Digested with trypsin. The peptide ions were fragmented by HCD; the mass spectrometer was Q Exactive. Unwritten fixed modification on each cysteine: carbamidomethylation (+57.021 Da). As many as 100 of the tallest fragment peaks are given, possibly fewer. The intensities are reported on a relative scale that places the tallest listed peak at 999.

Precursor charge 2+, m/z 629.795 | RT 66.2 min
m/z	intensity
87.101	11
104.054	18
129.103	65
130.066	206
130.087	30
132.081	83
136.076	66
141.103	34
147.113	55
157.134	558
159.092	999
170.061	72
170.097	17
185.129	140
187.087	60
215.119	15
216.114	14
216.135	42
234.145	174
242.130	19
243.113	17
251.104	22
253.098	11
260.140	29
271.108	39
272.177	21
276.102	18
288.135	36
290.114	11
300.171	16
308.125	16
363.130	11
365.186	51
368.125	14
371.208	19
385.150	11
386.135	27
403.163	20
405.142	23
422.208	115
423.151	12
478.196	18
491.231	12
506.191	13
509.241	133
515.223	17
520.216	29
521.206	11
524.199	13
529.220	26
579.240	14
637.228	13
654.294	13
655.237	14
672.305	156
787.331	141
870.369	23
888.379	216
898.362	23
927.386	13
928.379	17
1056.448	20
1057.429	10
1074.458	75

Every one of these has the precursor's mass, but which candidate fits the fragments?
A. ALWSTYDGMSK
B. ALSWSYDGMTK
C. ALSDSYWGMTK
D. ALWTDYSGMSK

The peptide is ALWTDYSGMSK (D). Counting the matched b and y ions gives 8 for A, 3 for B, 3 for C and 11 for D.

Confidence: 99%
Fragment annotation: imm(M) at 104.054, y_1-H2O+ at 129.103, y_1-NH3+ at 130.087, imm(Y) at 136.076, y_1+ at 147.113, a_2+ at 157.134, imm(W) at 159.092, b_2+ at 185.129, y_2-H2O+ at 216.135, y_2+ at 234.145, int. YS at 251.104, int. WT-CO at 260.140, int. LW-CO at 272.177, int. SGM at 276.102, int. WT at 288.135, int. YSG-H2O at 290.114, int. LW at 300.171, int. YSG at 308.125, y_3+ at 365.186, b_3+ at 371.208, int. WTD-H2O at 385.150, int. WTD at 403.163, y_4+ at 422.208, int. DYSG at 423.151, y_5-H2O+ at 491.231, y_5+ at 509.241, y_9-NH3++ at 529.220, y_6-H2O+ at 654.294, y_6+ at 672.305, y_7+ at 787.331, y_8-H2O+ at 870.369, y_8+ at 888.379, y_9-H2O+ at 1056.448, y_9-NH3+ at 1057.429, y_9+ at 1074.458